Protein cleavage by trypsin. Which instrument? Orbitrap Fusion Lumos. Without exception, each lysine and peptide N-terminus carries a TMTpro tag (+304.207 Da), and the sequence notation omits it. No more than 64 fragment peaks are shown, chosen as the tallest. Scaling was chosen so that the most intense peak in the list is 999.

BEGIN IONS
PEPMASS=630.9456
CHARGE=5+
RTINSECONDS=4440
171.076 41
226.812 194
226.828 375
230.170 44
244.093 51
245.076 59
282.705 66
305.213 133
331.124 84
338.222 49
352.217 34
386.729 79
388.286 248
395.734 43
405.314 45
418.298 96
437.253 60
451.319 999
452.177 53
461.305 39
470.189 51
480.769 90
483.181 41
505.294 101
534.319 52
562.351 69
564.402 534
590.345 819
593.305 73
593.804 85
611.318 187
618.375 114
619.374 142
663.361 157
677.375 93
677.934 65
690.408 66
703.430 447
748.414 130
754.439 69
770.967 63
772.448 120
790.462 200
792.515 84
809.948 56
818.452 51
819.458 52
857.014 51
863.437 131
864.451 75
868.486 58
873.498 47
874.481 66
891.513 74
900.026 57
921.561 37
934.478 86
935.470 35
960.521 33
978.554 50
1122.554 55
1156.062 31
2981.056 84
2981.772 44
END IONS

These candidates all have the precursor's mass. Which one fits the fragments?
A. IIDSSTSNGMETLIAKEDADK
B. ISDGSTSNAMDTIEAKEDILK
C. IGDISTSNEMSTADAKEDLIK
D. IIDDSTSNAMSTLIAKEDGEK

C.

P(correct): 99%
What each peak is:
244.09: int. NE
245.08: int. ED
282.71: y2++
305.21: tag ion
331.12: int. SNE
418.30: b1
451.32: y1
562.35: a3
564.40: y2
590.35: b3
619.37: int. DAK
677.38: int. KED
690.41: int. ADAK
703.43: b4
748.41: int. DAKE
772.45: b5-H2O
790.46: b5
792.52: y4
873.50: b6-H2O
891.51: b6
900.03: y11++
921.56: y5
960.52: b7-H2O